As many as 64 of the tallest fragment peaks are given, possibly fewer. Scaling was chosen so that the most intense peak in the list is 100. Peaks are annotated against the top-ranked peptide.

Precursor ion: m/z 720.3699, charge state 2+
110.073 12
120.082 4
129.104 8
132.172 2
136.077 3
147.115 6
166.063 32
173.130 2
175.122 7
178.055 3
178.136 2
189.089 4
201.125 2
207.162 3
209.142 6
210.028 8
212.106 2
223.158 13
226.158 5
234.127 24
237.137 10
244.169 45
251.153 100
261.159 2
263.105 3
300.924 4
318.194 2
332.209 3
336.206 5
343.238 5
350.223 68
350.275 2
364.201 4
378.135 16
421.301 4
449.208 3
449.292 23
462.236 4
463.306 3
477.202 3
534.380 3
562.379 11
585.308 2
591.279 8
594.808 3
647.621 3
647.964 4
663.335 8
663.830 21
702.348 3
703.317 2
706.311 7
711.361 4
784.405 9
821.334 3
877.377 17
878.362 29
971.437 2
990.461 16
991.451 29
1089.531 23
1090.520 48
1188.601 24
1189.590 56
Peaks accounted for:
b2 251.153
b3 350.223
y11 1189.590
y10 1090.520
y9 991.451
y8 878.362
b4 449.292
y12^2+ 663.830
a2 223.158
imm(H) 110.073
b5 562.379
int(HV) 237.137
y5 591.279
y1 175.122
y6 706.311
int(HV-CO) 209.142
int(HVV) 336.206
y4 462.236
prec-H2O^2+ 711.361
a4 421.301
a5 534.380
y7 821.334
b3-H2O 332.209
Peptide candidates:
#1 IHVVLGN(deam)DETGER	98%
Modifications: deamidation on N7 | Molecular formula: C60H98N18O23 | Calculated monoisotopic mass: 1438.7052 Da | Bond coverage: 10 of 12 | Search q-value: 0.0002 | Observed mass: 1438.725 Da | Order not shown by the fragments: T10-E12

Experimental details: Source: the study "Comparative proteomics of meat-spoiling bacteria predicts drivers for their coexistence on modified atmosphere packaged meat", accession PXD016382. Conditions of this sample: material: bacterial cells; medium: meat simulation medium; time: exponential growth phase. Proteins were cut into peptides with trypsin. Run on Q Exactive HF-X, fragmented with HCD.